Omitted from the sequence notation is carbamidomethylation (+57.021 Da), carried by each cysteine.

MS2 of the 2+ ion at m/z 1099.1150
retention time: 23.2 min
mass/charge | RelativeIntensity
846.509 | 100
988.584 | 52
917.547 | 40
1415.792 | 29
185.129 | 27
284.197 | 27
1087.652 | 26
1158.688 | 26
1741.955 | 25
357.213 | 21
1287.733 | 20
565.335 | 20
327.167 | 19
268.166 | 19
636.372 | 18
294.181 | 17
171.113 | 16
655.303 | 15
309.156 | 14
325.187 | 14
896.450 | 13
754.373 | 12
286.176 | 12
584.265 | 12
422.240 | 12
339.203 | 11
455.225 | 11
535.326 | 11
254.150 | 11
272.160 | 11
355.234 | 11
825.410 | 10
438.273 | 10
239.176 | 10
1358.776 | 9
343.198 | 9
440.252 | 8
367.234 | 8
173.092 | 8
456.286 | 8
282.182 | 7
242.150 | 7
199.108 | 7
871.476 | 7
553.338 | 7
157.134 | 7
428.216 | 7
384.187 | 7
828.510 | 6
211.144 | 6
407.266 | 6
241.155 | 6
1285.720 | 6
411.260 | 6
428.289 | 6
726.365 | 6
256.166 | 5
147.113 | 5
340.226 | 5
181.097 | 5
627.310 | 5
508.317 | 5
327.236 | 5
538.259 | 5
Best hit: LAVATPTQGAEAVAAPLAGTIFK, firm
Mods: none
Formula: C100H165N25O30
Calculated monoisotopic mass: 2196.2154 Da
Mass error: +0.0 ppm
Intensity explained: 77%
Bonds covered: 19 of 22
From protein: Oxaloacetate decarboxylase, alpha subunit (VC_0550, Q9KUH1)
Protein positions: 519-541
Species: Vibrio cholerae
Observed mass: 2196.215 Da
Order not shown by the fragments: L1-A2, T7-Q8, P16-L17
Annotation: y1 at 147.113, a2 at 157.134, int AV at 171.113, int AT at 173.092, int TP-H2O at 181.097, b2 at 185.129, int TP at 199.108, int PL at 211.144, int AVA at 242.150, int VAT-H2O at 254.150, int VAT at 272.160, int APL at 282.182, b3 at 284.197, y2 at 294.181, int PTQ-H2O at 309.156, int PTQ at 327.167, int VAAP at 339.203, int AVAT at 343.198, b4 at 355.234, int PTQG at 384.187, y3 at 407.266, int TPTQ at 428.216, a5 at 428.289, b5-H2O at 438.273, int PLAGT at 440.252, int PTQGA at 455.225, b5 at 456.286, y4 at 508.317, b6-H2O at 535.326, b6 at 553.338, y5 at 565.335, int PTQGAE at 584.265, y6 at 636.372, y8 at 846.509, y18^2+ at 871.476, y9 at 917.547, y10 at 988.584, y11 at 1087.652, y12 at 1158.688, y13 at 1287.733, y14 at 1358.776, y15 at 1415.792, y18 at 1741.955

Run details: The sample originates from Vibrio cholerae O1 biovar El Tor str. N16961. Enzyme: trypsin. Note that the instrument was Orbitrap Fusion Lumos.